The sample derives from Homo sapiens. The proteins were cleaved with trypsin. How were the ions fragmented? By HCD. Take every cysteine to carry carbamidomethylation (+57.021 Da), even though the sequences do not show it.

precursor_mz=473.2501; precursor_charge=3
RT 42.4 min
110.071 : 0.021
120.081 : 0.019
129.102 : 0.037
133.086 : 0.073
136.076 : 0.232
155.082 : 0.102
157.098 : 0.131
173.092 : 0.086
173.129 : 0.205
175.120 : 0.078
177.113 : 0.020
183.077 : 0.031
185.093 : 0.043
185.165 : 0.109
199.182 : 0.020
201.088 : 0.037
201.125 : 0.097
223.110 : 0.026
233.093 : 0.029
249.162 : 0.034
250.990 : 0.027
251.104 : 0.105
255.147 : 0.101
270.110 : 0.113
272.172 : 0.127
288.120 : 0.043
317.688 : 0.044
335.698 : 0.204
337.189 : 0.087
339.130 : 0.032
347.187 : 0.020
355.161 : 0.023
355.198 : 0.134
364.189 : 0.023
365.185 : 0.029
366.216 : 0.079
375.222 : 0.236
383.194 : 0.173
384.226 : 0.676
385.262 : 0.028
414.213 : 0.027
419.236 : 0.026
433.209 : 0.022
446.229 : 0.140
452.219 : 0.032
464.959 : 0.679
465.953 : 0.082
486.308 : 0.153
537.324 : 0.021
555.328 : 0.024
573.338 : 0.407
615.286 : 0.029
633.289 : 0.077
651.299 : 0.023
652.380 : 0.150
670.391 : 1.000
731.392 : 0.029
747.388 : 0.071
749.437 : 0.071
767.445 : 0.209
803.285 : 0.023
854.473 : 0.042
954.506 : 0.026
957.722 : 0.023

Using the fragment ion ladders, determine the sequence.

The 3+ precursor at m/z 473.2501 corresponds to a neutral mass of 1416.728 Da.

The y ladder begins at 19.018 (water plus a proton) and is read from the C-terminus:
y1 175.120: +156.102 = R
y2 272.172: +97.052 = P
y3 385.262: +113.090 = L/I
y4 486.308: +101.046 = T
y5 573.338: +87.030 = S
y6 670.391: +97.053 = P
y7 767.445: +97.054 = P
y8 854.473: +87.028 = S
Gap from the last y ion to MH+: 563.26 = residues not identified by this step

b ladder as read from the N-terminus, with a proton (1.007) as the base:
b2 201.088: +200.081 = maybe A + E; order not shown
b3 288.120: +87.032 = S
b 651.299: +363.179 = residues not identified by this step

From b 288.120, y 854.473 and the neutral mass: 276.15 = maybe L/I + Y; order not shown

These steps get as far as <gap 200.081>S<gap 276.15>SPPSTLPR, leaving the gaps open. Mass does not tell L from I, so L stands for either.

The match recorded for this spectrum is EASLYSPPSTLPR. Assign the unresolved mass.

200.081 Da is EA, whose residues add up to 200.080.
276.15 Da is LY, whose residues add up to 276.147.
Calculated mass 1416.725 Da; observed 1416.728 Da.

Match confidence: 0.99
Annotation: 175.120 [y1]; 272.172 [y2]; 385.262 [y3]; 486.308 [y4]; 573.338 [y5]; 670.391 [y6]; 335.698 [y6²⁺]; 767.445 [y7]; 384.226 [y7²⁺]; 854.473 [y8]; 201.088 [b2]; 288.120 [b3]; 651.299 [b6]; 255.147 [y2-NH3]; 555.328 [y5-H2O]; 652.380 [y6-H2O]; 749.437 [y7-H2O]; 375.222 [y7-H2O²⁺]; 183.077 [b2-H2O]; 270.110 [b3-H2O]; 383.194 [b4-H2O]; 633.289 [b6-H2O]; 173.092 [a2]; 157.098 [int SP-CO]; 173.129 [int SL-CO]; 185.093 [int SP]; 201.125 [int SL]; 223.110 [int YS-CO]; 233.093 [int YS-H2O]; 251.104 [int YS]; 364.189 [int SLY]; 136.076 [imm(Y)]